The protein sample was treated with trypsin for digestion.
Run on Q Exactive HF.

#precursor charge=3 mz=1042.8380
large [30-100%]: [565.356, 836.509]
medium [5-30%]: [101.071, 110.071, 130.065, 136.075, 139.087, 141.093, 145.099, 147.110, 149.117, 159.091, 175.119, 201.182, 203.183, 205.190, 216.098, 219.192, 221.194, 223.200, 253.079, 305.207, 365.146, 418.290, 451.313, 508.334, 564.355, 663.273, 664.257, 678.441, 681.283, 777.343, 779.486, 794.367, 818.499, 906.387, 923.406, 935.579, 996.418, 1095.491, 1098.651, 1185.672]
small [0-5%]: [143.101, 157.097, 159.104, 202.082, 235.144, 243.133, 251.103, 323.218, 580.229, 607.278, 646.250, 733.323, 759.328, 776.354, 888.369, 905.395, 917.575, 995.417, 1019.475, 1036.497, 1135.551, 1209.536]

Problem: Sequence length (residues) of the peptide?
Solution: It contains 26 residues.

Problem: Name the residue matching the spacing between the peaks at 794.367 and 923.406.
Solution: They sit 129.039 apart, and that matches glutamate (E) (residue mass 129.043).

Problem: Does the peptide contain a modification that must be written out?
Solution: Yes: carbamidomethylation on C16 and an iTRAQ 8-plex tag on K26.

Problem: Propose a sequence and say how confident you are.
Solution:
* TSQSNYIEIVSNDSGC[Carbamidomethyl]WSYVGTIGGK[iTRAQ8plex] (confident)

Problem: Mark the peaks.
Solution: 101.071 [imm Q], 136.075 [imm Y], 157.097 [int(VG)], 159.091 [imm W], 202.082 [int(SN)], 216.098 [int(SQ)], 243.133 [int(IE)], 251.103 [int(SY)], 365.146 [int(SNY)], 451.313 [y1+], 508.334 [y2+], 565.356 [y3+], 663.273 [b6-H2O+], 664.257 [b6-NH3+], 678.441 [y4+], 681.283 [b6+], 776.354 [b7-H2O+], 777.343 [b7-NH3+], 779.486 [y5+], 794.367 [b7+], 818.499 [y6-H2O+], 836.509 [y6+], 905.395 [b8-H2O+], 906.387 [b8-NH3+], 917.575 [y7-H2O+], 923.406 [b8+], 935.579 [y7+], 1019.475 [b9-NH3+], 1036.497 [b9+], 1098.651 [y8+], 1135.551 [b10+], 1185.672 [y9+]

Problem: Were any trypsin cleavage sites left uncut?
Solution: It has none.